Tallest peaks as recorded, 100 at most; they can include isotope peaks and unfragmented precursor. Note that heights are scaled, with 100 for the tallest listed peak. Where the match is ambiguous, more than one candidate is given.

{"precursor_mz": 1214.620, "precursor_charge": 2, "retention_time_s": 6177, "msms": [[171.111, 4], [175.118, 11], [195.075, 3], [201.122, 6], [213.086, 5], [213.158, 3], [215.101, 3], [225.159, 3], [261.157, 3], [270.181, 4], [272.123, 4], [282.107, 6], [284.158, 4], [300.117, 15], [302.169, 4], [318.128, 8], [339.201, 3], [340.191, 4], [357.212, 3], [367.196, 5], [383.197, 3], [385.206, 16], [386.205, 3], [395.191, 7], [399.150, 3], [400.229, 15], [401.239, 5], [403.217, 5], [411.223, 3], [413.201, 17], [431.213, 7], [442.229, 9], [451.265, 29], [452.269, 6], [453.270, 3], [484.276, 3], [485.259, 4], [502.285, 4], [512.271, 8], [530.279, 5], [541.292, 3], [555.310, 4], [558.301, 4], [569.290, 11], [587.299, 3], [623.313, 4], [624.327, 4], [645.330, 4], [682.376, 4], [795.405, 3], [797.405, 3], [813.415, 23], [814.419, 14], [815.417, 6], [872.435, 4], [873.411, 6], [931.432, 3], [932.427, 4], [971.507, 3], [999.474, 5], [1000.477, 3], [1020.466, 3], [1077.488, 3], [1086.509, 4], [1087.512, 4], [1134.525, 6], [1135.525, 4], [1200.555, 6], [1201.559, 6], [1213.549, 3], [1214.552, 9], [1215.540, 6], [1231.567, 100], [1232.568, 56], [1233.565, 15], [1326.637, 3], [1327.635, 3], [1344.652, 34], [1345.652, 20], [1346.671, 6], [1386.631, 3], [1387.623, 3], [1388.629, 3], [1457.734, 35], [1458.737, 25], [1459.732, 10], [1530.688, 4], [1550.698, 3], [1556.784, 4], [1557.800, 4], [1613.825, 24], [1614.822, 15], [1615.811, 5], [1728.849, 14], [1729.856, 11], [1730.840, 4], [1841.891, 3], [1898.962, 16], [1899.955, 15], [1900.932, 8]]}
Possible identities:
* ETSLVGLDGVILPGGFSYGDYLR (0.99)
PTMs: none
Formula: C111H170N26O35
Calculated mass: 2427.2322 Da
Share of listed intensity explained: 73%
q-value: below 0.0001
Protein match: Phosphoribosylformylglycinamidine synthase subunit PurQ (purQ, A0A0K2G9V6)
Residues: 36-58
Order not fixed by the main ion series: E1-S3, S17-Y18, G19-D20, Y21-L22
Peaks accounted for: 175.118 = y1 +R, 451.265 = y3 +YL, 623.313 = y5 +GD, 873.411 = y7 +SY, 1020.466 = y8 +F, 1077.488 = y9 +G, 1134.525 = y10 +G, 1231.567 = y11 +P, 1344.652 = y12 +L, 1457.734 = y13 +I, 1556.784 = y14 +V, 1613.825 = y15 +G, 1728.849 = y16 +D, 1898.962 = y18 +GL, 318.128 = b3 +ETS, 431.213 = b4 +L, 530.279 = b5 +V, 587.299 = b6 +G, 872.435 = b9 +LDG, 971.507 = b10 +V, 1326.637 = y12-H2O, 1327.635 = y12-NH3, 213.086 = b2-H2O, 300.117 = b3-H2O, 413.201 = b4-H2O, 512.271 = b5-H2O, 569.290 = b6-H2O, 682.376 = b7-H2O, 797.405 = b8-H2O, 403.217 = a4, 502.285 = a5, 171.111 = internal GL, 201.122 = internal SL, 213.158 = internal LV, 270.181 = internal LVG, 272.123 = internal DGV, 284.158 = internal TSL-H2O, 302.169 = internal TSL, 357.212 = internal SLVG, 385.206 = internal VGLD, 401.239 = internal TSLV, 452.269 = y3 isotope, 453.270 = y3 2nd isotope, 1135.525 = y10 isotope, 1232.568 = y11 isotope, 1233.565 = y11 2nd isotope, 1345.652 = y12 isotope, 1458.737 = y13 isotope, 1459.732 = y13 2nd isotope, 1557.800 = y14 isotope, 1614.822 = y15 isotope, 1615.811 = y15 2nd isotope, 1729.856 = y16 isotope, 1899.955 = y18 isotope

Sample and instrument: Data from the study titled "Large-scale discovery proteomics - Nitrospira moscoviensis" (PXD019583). Sample origin: Nitrospira moscoviensis. Sample conditions: run type: fraction series; strain: M-1; genome: NZ_CP011801.1; material: cells; medium: NOB mineral salts medium with nitrite; setting: membrane bioreactor, steady state; extract: soluble protein fraction, high pH reversed-phase fractionated; fraction: high pH fraction 6. Protease: trypsin. Data acquired on Q Exactive.